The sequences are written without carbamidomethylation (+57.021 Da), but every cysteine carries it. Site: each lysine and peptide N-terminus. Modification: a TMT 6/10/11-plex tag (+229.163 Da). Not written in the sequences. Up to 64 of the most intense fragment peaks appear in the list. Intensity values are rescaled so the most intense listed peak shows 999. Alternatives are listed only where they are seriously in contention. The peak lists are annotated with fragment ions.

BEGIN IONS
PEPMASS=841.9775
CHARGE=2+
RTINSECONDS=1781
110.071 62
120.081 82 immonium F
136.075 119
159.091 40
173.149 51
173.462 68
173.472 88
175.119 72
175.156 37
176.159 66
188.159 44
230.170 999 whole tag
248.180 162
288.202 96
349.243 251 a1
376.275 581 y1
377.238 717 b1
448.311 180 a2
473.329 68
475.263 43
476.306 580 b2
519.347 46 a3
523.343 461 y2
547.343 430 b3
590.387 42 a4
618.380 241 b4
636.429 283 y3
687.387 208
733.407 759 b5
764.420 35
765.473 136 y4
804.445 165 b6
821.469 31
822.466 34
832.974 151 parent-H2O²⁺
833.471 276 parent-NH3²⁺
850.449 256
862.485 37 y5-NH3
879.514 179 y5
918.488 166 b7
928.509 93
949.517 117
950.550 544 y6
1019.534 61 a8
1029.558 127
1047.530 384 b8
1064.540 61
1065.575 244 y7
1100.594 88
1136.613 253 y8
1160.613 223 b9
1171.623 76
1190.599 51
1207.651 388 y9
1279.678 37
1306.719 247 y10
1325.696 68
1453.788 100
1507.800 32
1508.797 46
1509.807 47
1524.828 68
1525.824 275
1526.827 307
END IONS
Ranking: {"FVAADANELFK": "99%"}
Modified residues: only the fixed ones
Chemical formula: C73[13C]8H125N15[15N]2O21
Theoretical neutral mass: 1681.9445 Da
Share of listed intensity explained: 74%
Bonds covered: 10 of 10
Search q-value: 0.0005
Protein match: tRNA (uracil(54)-C(5))-methyltransferase (CTHT_0015880, G0S239)
Residues: 441-451

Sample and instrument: Sampled organism(s): Thermochaetoides thermophila. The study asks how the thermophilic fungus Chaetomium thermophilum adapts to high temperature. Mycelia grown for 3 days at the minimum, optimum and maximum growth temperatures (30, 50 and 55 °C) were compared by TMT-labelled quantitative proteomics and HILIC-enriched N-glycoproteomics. Sample conditions: strain: CGMCC 3.17990; material: mycelium; medium: CCM medium; time: 3 days growth; temperature: 30, 50 and 55 °C mixed in one TMT set; fraction: 5. Digest: trypsin. Fragmentation by HCD; spectra measured on Q Exactive Plus.